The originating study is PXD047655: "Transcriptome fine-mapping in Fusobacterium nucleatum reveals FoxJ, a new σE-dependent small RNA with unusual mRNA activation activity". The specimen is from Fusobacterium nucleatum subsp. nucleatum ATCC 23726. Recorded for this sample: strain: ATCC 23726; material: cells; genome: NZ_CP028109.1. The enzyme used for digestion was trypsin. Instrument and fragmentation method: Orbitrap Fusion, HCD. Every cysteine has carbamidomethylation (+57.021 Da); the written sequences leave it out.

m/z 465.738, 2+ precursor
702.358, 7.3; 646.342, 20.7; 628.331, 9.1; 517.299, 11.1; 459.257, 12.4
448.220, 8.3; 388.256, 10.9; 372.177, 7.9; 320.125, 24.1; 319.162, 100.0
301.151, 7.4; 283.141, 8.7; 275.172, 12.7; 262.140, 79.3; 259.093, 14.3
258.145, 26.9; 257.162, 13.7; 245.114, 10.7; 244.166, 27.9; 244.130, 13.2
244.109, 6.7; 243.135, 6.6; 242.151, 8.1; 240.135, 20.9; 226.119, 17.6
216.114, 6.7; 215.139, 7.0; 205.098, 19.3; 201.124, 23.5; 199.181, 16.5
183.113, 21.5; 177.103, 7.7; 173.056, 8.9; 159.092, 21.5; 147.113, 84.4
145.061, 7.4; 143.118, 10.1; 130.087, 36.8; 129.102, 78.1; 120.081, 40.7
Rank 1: EVGWTNPK
ID confidence: high
Alternative assignments: none found
Formula: C42H63N11O13; Matched intensity: 36%; Cleavages seen: 4 of 7; From protein: Probable D-serine dehydratase (dsdA, Q8RFX6)
Fragment assignments: 129.102 y1-H2O, 130.087 y1-NH3, 147.113 y1, 159.092 W immonium, 201.124 a2, 244.166 y2, 258.145 a3, 459.257 y4, 702.358 y6